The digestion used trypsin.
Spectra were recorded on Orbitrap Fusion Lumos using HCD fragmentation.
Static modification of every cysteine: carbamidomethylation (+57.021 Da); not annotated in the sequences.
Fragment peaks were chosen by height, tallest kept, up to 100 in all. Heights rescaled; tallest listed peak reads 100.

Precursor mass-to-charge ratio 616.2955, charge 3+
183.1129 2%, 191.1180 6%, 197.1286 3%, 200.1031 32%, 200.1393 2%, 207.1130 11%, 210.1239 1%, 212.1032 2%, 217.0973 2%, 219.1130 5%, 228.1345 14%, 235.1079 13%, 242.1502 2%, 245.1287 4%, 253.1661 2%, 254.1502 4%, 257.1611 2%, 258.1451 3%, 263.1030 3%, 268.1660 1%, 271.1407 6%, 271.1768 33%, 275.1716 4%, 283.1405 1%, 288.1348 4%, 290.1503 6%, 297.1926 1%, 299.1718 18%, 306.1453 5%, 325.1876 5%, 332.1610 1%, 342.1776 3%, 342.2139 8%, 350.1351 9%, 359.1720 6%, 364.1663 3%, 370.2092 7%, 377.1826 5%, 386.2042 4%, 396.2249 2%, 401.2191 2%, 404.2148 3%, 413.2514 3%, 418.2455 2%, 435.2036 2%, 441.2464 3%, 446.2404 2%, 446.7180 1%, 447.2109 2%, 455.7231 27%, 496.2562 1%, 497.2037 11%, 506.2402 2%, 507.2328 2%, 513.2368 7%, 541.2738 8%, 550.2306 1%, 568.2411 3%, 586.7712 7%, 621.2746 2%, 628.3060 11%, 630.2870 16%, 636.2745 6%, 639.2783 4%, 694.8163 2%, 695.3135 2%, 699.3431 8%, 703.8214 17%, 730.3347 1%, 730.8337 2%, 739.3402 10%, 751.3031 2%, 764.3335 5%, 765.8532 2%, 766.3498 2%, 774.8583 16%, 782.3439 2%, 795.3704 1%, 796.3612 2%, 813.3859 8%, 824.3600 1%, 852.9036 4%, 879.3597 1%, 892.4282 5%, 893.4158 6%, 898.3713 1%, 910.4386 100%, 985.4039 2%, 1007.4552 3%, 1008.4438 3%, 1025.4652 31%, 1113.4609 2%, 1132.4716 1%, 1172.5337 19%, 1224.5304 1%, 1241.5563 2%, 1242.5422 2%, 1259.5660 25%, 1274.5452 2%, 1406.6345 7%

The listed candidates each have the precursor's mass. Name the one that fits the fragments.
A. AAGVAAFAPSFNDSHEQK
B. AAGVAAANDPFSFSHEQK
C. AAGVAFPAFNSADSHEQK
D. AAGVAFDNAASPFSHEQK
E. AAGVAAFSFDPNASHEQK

E, which is AAGVAAFSFDPNASHEQK. b and y ions matched to peaks: 16 for A, 14 for B, 11 for C, 11 for D and 24 for E.

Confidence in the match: 99%
Ions assigned: y8+ at 910.4386; a4+ at 271.1768; b3+ at 200.1031; y9+ at 1025.4652; y8++ at 455.7231; y11+ at 1259.5660; y10+ at 1172.5337; b4+ at 299.1718; y12++ at 703.8214; y14++ at 774.8583; y11++ at 630.2870; int(AGV) at 228.1345; int(FS) at 235.1079; y5+ at 628.3060; int(FS-CO) at 207.1130; int(FSFD) at 497.2037; y13++ at 739.3402; int(SFD) at 350.1351; y4+ at 541.2738; y6+ at 699.3431; y7+ at 813.3859; a5+ at 342.2139; y10++ at 586.7712; y9++ at 513.2368; b5+ at 370.2092; y12+ at 1406.6345; int(AF-CO) at 191.1180; y8-NH3+ at 893.4158; y4++ at 271.1407; int(PNASHE) at 636.2745; int(AAF) at 290.1503; int(AF) at 219.1130; int(AAFS) at 377.1826; y5-NH3++ at 306.1453; y8-H2O+ at 892.4282; y2+ at 275.1716; y16++ at 852.9036; y3-H2O+ at 386.2042; y3+ at 404.2148; y9-NH3+ at 1008.4438; y2-NH3+ at 258.1451; int(FD) at 263.1030; a6+ at 413.2514; b6+ at 441.2464; y9-H2O+ at 1007.4552; int(PN) at 212.1032; int(PNASH) at 507.2328; y8-NH3++ at 447.2109; y2-H2O+ at 257.1611; y12-NH3++ at 695.3135; y12-H2O++ at 694.8163; y14-NH3++ at 766.3498; y14-H2O++ at 765.8532; y11-NH3+ at 1242.5422; int(FS-H2O) at 217.0973; y11-H2O+ at 1241.5563; y7-NH3+ at 796.3612; int(VAA) at 242.1502; y13-NH3++ at 730.8337; int(PNA) at 283.1405; y13-H2O++ at 730.3347; y8-H2O++ at 446.7180; y7-H2O+ at 795.3704